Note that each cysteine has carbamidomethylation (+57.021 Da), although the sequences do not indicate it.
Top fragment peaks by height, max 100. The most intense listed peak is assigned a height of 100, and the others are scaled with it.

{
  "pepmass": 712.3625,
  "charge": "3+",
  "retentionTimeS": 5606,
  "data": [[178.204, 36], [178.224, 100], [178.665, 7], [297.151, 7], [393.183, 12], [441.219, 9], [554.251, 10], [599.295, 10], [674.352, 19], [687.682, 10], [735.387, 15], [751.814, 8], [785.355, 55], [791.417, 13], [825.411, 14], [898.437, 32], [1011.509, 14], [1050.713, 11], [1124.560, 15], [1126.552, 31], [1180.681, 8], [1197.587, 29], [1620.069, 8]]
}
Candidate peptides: {"[-17.0265]-QEK[+114.0429]ALSAIADLLTNEHER": 0.90}
Modifications: cyclisation to pyroglutamate on the N-terminus and a diglycine remnant of ubiquitin on K3 | Calculated mass: 2134.0655 Da | Error: +0.1 ppm | Intensity explained: 49% | Bond coverage: 8 of 17 | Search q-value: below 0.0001 | From protein: Catenin delta-1 (CTNND1, O60716) | Protein positions: 708-725 | Stretches of unproven order: Q1-A4, L5-A7, T13-E15, H16-R18
Explained peaks:
- y3+, 441.219
- y6+, 785.355
- y6++, 393.183
- y7+, 898.437
- y9+, 1126.552
- y10+, 1197.587
- y10++, 599.295
- y14++, 791.417
- b4+, 554.251
- b7+, 825.411
- b10+, 1124.560

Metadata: The sample derives from Homo sapiens. The sample: strain: HEK293T; material: cells; genotype: mysterin RZ finger mutant (H4509A) overexpression; extract: K-ε-GG ubiquitin remnant peptide enrichment. The protease used was trypsin. MS instrument: Orbitrap Fusion Lumos | fragmentation: HCD.